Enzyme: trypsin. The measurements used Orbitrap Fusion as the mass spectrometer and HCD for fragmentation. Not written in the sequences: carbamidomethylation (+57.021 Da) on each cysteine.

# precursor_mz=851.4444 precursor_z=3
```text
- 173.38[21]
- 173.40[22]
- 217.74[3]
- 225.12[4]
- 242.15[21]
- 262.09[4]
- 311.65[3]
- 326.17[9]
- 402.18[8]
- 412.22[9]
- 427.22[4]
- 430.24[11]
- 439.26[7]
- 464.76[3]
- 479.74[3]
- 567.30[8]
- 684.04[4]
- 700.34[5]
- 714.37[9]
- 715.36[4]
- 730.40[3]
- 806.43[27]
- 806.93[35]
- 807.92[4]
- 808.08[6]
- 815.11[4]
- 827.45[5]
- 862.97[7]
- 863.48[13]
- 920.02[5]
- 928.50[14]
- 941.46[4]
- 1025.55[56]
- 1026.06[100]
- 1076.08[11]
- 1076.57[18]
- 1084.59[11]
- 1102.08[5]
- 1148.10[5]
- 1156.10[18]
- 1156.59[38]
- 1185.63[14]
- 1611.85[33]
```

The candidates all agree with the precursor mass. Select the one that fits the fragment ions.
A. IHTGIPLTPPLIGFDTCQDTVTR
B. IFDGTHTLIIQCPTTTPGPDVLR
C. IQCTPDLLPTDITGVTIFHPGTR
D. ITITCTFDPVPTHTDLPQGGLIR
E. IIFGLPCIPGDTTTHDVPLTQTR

Select C (IQCTPDLLPTDITGVTIFHPGTR). Matching the b and y ions to the spectrum gives 0 for A, 0 for B, 17 for C, 0 for D and 0 for E.

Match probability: 99%
Ions assigned:
* 225.12 = b2-NH3
* 242.15 = b2
* 262.09 = internal CT
* 326.17 = internal PDL
* 402.18 = b3
* 427.22 = internal TPDL
* 430.24 = y4
* 439.26 = internal PDLL
* 464.76 = y8(2+)
* 567.30 = y5
* 714.37 = y6
* 806.43 = y15(2+)
* 806.93 = y15(2+)+i
* 827.45 = y7
* 862.97 = y16(2+)
* 863.48 = y16(2+)+i
* 928.50 = y8
* 941.46 = b8
* 1025.55 = y19(2+)
* 1026.06 = y19(2+)+i
* 1076.08 = y20(2+)
* 1084.59 = y10
* 1156.10 = y21(2+)
* 1156.59 = y21(2+)+i
* 1185.63 = y11
* 1611.85 = y15